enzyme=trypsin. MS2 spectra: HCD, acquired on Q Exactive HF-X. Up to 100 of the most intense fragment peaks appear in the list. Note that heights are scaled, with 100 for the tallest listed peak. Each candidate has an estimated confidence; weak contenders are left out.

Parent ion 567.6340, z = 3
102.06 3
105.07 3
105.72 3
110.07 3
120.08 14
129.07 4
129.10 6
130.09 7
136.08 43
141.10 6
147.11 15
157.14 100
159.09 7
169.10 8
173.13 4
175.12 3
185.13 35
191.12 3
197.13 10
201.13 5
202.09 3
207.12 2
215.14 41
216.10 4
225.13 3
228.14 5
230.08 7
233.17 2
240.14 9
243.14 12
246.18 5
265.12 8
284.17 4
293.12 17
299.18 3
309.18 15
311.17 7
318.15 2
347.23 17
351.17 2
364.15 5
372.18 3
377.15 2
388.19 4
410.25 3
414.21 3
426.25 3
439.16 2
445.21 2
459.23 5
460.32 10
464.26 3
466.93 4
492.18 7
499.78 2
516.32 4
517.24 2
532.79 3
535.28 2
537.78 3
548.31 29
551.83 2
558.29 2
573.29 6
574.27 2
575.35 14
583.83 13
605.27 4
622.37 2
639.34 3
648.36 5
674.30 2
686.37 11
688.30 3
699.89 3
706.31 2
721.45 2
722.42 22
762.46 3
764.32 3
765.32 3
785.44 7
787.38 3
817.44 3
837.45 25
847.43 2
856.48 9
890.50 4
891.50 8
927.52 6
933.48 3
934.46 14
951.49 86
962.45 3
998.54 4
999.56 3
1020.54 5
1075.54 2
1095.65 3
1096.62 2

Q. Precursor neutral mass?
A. 1699.880 Da, which is the difference m/z − 1.00728 multiplied by 3.

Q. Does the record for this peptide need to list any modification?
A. Yes. The peptide carries the following: oxidation on M12.

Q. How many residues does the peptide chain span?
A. Residues: 16.

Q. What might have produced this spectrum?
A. EIYEAPAAAVLM(ox)AAHK (99%)

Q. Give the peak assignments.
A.
* 147.11 = y1+ +K
* 284.17 = y2+ +H
* 426.25 = y4+ +AA
* 573.29 = y5+ +M(ox)
* 686.37 = y6+ +L
* 785.44 = y7+ +V
* 856.48 = y8+ +A
* 927.52 = y9+ +A
* 464.26 = y9++
* 499.78 = y10++ +A
* 548.31 = y11++ +P
* 583.83 = y12++ +A
* 243.14 = b2+ +EI
* 129.10 = y1-H2O+
* 130.09 = y1-NH3+
* 622.37 = y6-CH4SO+
* 721.45 = y7-CH4SO+
* 551.83 = y12-CH4SO++
* 639.34 = y13-H2O++
* 225.13 = b2-H2O+
* 388.19 = b3-H2O+
* 517.24 = b4-H2O+
* 102.06 = a1+
* 215.14 = a2+
* 240.14 = APA internal
* 311.17 = APAA internal
* 364.15 = YEA internal
* 410.25 = PAAAV internal
* 110.07 = imm. H
* 136.08 = imm. Y
Likely also present: ALNDFDITVK (2+, m/z 568.31): b2+ 185.13, y2+ 246.18, b3+ 299.18, y3+ 347.23, b4+ 414.21, y4+ 460.32, y5+ 575.35, y6+ 722.42, y7+ 837.45, y8+ 951.49